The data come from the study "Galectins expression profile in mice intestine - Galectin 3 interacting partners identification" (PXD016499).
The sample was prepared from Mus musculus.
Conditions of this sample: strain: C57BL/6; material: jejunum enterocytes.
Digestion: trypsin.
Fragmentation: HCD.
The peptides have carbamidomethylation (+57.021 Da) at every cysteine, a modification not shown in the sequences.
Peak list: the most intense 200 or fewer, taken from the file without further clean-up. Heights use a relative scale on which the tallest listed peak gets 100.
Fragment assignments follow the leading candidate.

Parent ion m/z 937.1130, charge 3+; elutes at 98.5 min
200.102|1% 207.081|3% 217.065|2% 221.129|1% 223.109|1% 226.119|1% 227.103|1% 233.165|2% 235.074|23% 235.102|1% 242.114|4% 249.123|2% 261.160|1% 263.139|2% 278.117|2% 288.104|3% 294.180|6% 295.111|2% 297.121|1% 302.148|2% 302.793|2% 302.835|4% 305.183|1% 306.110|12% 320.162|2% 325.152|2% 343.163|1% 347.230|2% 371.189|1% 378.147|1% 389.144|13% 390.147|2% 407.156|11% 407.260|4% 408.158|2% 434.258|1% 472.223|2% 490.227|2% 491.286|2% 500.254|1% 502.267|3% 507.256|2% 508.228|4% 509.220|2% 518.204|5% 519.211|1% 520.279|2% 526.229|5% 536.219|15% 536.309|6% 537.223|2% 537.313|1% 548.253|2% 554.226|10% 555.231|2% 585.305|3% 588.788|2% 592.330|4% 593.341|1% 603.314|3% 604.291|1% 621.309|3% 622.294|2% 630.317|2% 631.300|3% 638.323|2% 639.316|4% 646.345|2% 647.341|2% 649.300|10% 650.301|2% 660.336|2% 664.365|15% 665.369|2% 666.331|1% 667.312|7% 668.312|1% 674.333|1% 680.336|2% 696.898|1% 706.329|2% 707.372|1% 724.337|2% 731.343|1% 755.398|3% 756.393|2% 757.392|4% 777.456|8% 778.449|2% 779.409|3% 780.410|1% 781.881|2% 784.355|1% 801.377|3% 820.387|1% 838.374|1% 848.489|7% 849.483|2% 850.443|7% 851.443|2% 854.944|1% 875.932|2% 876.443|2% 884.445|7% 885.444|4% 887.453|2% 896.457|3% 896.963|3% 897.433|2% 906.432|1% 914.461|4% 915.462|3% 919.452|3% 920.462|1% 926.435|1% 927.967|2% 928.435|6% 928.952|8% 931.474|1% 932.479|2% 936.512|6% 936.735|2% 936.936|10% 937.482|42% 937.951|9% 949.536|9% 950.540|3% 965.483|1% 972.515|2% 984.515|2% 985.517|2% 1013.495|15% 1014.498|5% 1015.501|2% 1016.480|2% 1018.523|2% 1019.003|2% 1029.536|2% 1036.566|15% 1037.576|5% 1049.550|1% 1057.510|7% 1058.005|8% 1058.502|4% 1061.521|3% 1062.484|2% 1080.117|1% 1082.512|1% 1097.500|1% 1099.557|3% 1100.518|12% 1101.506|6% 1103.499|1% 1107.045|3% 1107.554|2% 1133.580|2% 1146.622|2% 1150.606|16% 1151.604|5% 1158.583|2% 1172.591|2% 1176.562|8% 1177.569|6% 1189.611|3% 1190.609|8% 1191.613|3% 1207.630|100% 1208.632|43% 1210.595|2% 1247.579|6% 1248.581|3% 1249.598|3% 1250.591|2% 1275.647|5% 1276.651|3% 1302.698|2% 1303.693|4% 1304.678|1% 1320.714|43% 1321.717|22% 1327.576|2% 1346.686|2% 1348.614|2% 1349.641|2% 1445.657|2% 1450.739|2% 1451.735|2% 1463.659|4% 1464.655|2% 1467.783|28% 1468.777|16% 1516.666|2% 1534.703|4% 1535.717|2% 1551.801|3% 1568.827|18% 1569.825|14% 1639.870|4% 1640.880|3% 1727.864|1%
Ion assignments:
y3 +SLK	347.230
y4 +S	434.258
y5 +G	491.286
y6 +T	592.330
y7 +Y	755.398
y8 +E	884.445
y10 +SE	1100.518
y11 +F	1247.579
y12 +T	1348.614
y13 +D	1463.659
y14 +A	1534.703
b6	680.336
b7 +V	779.409
b8 +A	850.443
b9 +Y	1013.495
b9(2+)	507.256
b10 +Y	1176.562
b10(2+)	588.788
b11 +V	1275.647
b11(2+)	638.323
b12 +A	1346.686
b13(2+) +D	731.343
b14(2+) +T	781.881
y10-18	1082.512
y13-18	1445.657
y14-18	1516.666
b10-18	1158.583
a9	985.517
b7 isotope	780.410
b8 isotope	851.443
y8 isotope	885.444
b9 isotope	1014.498
b9 2nd isotope	1015.501
b10 isotope	1177.569
y11 isotope	1248.581
b11 isotope	1276.651
y13 isotope	1464.655
y14 isotope	1535.717
Candidate sequences:
1) VTDHLNVAYYVADTFSEEYTGSSLK [high]
Mods: none
Formula: C126H185N29O44
Share of listed intensity explained: 14%
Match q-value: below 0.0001
Protein: DnaJ homolog subfamily B member 12 (Dnajb12, Q9QYI4)
Protein positions: 288-312
Order not fixed by the main ion series: V1-N6, S16-E17, S23-K25